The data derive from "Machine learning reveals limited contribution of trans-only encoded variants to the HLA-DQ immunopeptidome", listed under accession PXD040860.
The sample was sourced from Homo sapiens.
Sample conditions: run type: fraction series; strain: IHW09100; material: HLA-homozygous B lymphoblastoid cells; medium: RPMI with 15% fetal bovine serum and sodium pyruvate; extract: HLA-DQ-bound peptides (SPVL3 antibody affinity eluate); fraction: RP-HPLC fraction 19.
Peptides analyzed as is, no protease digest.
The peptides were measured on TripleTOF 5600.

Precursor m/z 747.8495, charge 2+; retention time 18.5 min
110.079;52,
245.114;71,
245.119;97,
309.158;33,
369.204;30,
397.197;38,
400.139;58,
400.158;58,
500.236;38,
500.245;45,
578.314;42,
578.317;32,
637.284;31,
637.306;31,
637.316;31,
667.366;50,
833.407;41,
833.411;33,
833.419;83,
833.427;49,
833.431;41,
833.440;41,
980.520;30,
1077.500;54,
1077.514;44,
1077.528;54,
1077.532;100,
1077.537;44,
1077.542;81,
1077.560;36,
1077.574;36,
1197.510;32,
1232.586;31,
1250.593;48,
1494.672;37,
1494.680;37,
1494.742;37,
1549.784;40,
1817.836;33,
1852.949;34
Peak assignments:
mz,ion
245.114,y2 +PE
500.236,y5 +PGT
833.419,y8 +PVH
1077.537,y10 +PF
1250.593,b12
1232.586,b12-H2O
1494.680,precursor
578.314,PFPVH internal
Proposed peptides:
1. ESNSPFPVHPGTPE: 0.90
PTMs: none; Calculated monoisotopic mass: 1493.6787 Da; Precursor mass error: +3.9 ppm; Protein's organism: Bos taurus; Residues the ladder does not order: E1-S4, P5-F6, P7-H9, P10-T12, P13-E14